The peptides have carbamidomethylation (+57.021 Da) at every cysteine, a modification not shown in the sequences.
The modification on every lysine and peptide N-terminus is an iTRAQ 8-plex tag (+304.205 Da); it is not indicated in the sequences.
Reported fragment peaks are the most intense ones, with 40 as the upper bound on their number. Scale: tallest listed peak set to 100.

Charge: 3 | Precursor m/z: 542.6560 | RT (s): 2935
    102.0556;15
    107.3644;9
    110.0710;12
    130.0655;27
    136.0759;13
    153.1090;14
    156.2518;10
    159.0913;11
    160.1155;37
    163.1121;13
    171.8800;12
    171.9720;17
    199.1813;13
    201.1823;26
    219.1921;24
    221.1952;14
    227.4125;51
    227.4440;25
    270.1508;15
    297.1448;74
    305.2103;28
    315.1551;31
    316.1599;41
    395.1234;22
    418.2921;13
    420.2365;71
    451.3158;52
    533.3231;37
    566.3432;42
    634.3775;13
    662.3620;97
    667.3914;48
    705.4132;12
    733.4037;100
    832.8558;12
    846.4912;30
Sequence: DLEALLTDK - 0.99
Mods: only the fixed ones | Formula: C58[13C]14H124N16[15N]2O23 | Calculated mass: 1624.9497 Da | Precursor error: -2.2 ppm | Explained intensity: 49% | Bond coverage: 8 of 8 | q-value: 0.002 | Residues whose order the peaks leave open: none
Matched peaks: 102.06 -> imm(E), 305.21 -> cleaved tag, 420.24 -> b1, 451.32 -> y1, 533.32 -> b2, 566.34 -> y2, 634.38 -> a3, 662.36 -> b3, 667.39 -> y3, 733.40 -> b4, 846.49 -> b5

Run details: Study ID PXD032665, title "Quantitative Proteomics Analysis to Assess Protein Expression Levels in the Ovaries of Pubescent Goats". Species sampled: Capra hircus. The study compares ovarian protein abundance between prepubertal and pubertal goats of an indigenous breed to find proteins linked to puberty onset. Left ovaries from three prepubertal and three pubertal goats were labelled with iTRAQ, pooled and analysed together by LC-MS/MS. The digestion used trypsin. Data were collected on Q Exactive HF.